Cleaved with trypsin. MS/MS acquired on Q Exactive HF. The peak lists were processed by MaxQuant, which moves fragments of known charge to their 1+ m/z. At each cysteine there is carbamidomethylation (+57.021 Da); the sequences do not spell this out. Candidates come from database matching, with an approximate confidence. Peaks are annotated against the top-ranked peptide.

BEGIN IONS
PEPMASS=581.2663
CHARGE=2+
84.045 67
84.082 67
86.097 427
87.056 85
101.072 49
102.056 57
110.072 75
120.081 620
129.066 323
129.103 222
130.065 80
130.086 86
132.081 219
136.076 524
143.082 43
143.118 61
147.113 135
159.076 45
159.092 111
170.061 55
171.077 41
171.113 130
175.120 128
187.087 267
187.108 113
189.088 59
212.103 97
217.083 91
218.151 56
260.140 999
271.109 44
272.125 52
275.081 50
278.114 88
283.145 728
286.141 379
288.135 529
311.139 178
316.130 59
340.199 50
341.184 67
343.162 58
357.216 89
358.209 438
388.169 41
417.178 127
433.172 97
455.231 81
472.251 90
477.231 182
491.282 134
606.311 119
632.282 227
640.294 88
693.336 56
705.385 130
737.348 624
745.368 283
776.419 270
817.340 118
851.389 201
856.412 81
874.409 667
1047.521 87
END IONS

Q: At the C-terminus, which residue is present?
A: Lysine, symbol K.

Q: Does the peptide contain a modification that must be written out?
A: No.

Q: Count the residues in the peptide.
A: 10 residues.

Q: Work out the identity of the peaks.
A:
84.082,immonium K-NH3
87.056,immonium N
120.081,immonium F
129.103,y1-H2O+
130.086,y1-NH3+
136.076,immonium Y
147.113,y1+
283.145,a2+
311.139,b2+
433.172,int(PYGD)
477.231,y5+
640.294,y6+
737.348,y7+
851.389,y8+

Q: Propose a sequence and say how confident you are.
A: FYNPYGDASK
ID confidence: 0.90
Could also be: nothing close
Likely co-fragmented peptide: TWEICNPNK (2+, m/z 581.27): b2+ 288.135, y3+ 358.209, b3+ 417.178, y4+ 472.251, y5+ 632.282, y6+ 745.368, y7+ 874.409